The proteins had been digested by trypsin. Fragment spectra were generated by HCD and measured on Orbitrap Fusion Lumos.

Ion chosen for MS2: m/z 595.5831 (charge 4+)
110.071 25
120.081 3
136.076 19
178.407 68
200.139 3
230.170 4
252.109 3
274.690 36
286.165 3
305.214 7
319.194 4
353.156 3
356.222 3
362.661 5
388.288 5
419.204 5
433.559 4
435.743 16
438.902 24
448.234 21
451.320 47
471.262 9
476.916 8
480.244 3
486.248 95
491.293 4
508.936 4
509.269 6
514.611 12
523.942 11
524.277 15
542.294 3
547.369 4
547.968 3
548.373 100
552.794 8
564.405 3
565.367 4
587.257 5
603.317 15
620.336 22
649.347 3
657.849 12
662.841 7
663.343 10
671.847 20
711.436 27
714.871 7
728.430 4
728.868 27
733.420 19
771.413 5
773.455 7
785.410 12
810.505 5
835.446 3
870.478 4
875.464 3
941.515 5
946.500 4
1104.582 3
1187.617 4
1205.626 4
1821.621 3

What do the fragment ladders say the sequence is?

The 4+ precursor ion, m/z 595.5831, has neutral mass 2378.303 Da.

Series: y; read from: C-terminus; start: water plus a proton (19.018):
y1 451.320: +432.302 = K(+304.21)
y2 548.373: +97.053 = P
y3 711.436: +163.063 = Y
y4 810.505: +99.069 = V
MH+ - last y ion: 1568.81 = a gap (residues unknown)

b series (read from the N-terminus; start 1.007, a proton):
b1 491.293: +490.286 = W with the terminal +304.21
b2 620.336: +129.043 = E
b3 733.420: +113.084 = L/I
b4 870.478: +137.058 = H
b5 941.515: +71.037 = A
b6 1104.582: +163.067 = Y
b7 1205.626: +101.044 = T

Given the precursor mass, the b ion at 1205.626 and the y ion at 810.505 break bonds that are 364.19 apart: a gap (residues unknown)

The steps fix (tmtpro)-WELHAYT(364.19 Da)VYPK(tmtpro), where a mass stands for residues that they leave open. Each L may be isoleucine.

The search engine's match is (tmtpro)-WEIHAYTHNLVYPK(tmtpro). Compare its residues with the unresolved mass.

HNL accounts for the 364.19 gap (calc. 364.186).
Calculated mass 2378.303 Da; observed 2378.303 Da.

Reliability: firm, 99%
Peak identities:
immonium H: 110.07
immonium Y: 136.08
int HN: 252.11
y2(2+): 274.69
tag ion: 305.21
int THN: 353.16
y3(2+): 356.22
b4(2+): 435.74
b8(3+): 448.23
y1: 451.32
b5(2+): 471.26
b9(3+): 486.25
b1: 491.29
b10(3+): 523.94
b10(3+) isotope: 524.28
y2: 548.37
b6(2+): 552.79
b7(2+): 603.32
b2: 620.34
b8-H2O(2+): 662.84
b8-H2O(2+) isotope: 663.34
b8(2+): 671.85
y3: 711.44
b9(2+): 728.87
b3: 733.42
b10(2+): 785.41
y4: 810.51
b4: 870.48
b5: 941.52
b6: 1104.58
b7-H2O: 1187.62
b7: 1205.63